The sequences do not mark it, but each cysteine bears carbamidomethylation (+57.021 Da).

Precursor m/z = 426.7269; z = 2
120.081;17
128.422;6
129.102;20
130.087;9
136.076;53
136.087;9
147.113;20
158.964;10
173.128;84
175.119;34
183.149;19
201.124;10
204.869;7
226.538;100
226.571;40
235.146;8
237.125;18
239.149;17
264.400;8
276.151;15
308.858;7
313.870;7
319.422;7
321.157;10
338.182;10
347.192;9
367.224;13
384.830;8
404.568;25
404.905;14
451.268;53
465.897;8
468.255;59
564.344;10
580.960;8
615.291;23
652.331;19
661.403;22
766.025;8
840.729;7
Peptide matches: {"SLSAFAEK": "95%"}
PTMs: none
Formula: C38H61N9O13
Theoretical neutral mass: 851.4389 Da
Bonds covered: 4 of 7
Measured neutral mass: 851.439 Da
Peak labels:
120.081  F immonium
129.102  y(1)-H2O
130.087  y(1)-NH3
147.113  y(1)
173.128  a(2)
201.124  b(2)
276.151  y(2)
347.192  y(3)
652.331  y(6)
Another precursor seems to contribute: VRPDM[Oxidation]PIIYR [z=3] - y(1) 175.119, y(2) 338.182, y(3) 451.268, b(4) 468.255, b(5) 615.291, y(5) 661.403

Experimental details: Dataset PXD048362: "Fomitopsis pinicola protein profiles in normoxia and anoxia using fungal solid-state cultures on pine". The sample was prepared from Fomitopsis pinicola. The digesting enzyme was trypsin. Mass spectrometer: Orbitrap Exploris 480.